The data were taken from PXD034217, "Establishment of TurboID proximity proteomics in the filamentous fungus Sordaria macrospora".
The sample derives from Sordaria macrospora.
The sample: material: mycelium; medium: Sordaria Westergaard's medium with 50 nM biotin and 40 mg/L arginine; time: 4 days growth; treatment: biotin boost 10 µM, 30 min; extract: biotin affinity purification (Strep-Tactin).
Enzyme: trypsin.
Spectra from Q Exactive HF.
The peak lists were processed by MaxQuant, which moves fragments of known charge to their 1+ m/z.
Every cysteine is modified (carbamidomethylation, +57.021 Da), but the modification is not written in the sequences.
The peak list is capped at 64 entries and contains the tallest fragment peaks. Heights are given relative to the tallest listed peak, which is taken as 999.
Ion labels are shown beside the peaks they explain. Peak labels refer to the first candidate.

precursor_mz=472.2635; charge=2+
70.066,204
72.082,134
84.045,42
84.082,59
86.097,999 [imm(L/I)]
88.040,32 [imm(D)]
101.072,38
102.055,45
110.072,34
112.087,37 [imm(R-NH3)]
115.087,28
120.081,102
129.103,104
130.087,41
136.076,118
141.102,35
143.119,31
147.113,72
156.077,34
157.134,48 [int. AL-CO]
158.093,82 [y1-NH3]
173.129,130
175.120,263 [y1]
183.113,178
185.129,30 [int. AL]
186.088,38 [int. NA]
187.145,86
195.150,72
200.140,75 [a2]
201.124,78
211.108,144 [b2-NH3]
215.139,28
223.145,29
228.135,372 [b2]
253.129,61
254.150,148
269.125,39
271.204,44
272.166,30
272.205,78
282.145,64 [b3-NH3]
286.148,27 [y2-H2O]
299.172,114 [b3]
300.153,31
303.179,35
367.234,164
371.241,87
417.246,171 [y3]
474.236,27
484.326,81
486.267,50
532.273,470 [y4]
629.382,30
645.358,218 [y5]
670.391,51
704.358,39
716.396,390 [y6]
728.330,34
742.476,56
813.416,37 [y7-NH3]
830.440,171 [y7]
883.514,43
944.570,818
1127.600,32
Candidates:
1) LNALDLT[Formyl]R, probability 0.90
PTMs: formylation on T7 | Molecular formula: C40H70N12O14 | Calculated mass: 942.5134 Da | Precursor error: -1.1 ppm | Share of listed intensity explained: 51% | Bonds covered: 6 of 7 | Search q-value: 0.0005 | Source protein: BCAS2 protein (SMACR_03234, A0A8S8ZWN6) | Residues: 82-89 | Residues whose order the peaks leave open: L6-T7